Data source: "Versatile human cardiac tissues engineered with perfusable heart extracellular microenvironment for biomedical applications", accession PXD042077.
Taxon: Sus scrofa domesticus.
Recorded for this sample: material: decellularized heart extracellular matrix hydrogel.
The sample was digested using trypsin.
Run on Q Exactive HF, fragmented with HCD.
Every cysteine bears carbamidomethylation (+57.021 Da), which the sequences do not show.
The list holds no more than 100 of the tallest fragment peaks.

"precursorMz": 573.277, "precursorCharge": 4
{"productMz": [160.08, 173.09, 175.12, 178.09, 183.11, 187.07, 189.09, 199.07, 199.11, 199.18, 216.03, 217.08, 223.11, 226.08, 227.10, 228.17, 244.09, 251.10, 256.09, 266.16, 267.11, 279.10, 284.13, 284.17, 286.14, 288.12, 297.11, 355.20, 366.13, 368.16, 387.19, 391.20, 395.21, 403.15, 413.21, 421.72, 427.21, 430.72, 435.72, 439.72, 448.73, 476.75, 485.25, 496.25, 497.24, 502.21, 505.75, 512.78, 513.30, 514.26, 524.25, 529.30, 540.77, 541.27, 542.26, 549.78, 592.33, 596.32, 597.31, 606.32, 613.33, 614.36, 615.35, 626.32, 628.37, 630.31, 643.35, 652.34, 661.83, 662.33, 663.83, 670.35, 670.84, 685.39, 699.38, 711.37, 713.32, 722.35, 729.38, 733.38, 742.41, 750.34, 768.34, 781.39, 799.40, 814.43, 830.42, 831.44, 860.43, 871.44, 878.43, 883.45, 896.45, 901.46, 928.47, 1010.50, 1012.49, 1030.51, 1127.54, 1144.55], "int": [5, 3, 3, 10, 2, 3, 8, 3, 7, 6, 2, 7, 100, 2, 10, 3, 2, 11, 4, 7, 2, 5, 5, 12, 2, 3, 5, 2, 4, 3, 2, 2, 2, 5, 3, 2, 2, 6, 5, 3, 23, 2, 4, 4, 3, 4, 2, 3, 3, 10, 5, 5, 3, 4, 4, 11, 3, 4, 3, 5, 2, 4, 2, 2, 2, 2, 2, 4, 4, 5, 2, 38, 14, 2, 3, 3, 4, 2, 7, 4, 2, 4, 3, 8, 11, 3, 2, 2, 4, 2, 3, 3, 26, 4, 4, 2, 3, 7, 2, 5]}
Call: SYDTGEVKVTAENPEGVTEHK
Match confidence: 99%
Mods: none
Molecular formula: C97H152N26O38
Theoretical neutral mass: 2289.0761 Da
Matched intensity: 61%
Backbone bonds with an ion: 10 of 20
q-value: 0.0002
Explained peaks: 173.09 (internal TA), 187.07 (internal GE), 189.09 (internal DT-CO), 199.07 (internal DT-H2O), 199.11 (internal PE-CO), 217.08 (internal DT), 223.11 (a2+), 226.08 (internal EN-H2O), 227.10 (internal PE), 228.17 (internal VK), 244.09 (internal EN), 251.10 (b2+), 266.16 (y2-H2O+), 267.11 (internal EH), 279.10 (internal YD), 284.13 (internal PEG), 284.17 (y2+), 286.14 (internal GEV), 288.12 (internal TGE), 366.13 (b3+), 368.16 (internal TEH), 387.19 (internal TGEV), 391.20 (y7-H2O++), 395.21 (y3-H2O+), 403.15 (internal DTGE), 413.21 (y3+), 439.72 (y8-H2O++), 448.73 (y8++), 496.25 (y4-H2O+), 497.24 (y4-NH3+), 505.75 (y9++), 514.26 (y4+), 613.33 (y5+), 652.34 (y6-H2O+), 670.35 (y6+), 781.39 (y7-H2O+), 799.40 (y7+), 878.43 (y8-H2O+), 896.45 (y8+), 1010.50 (y9+)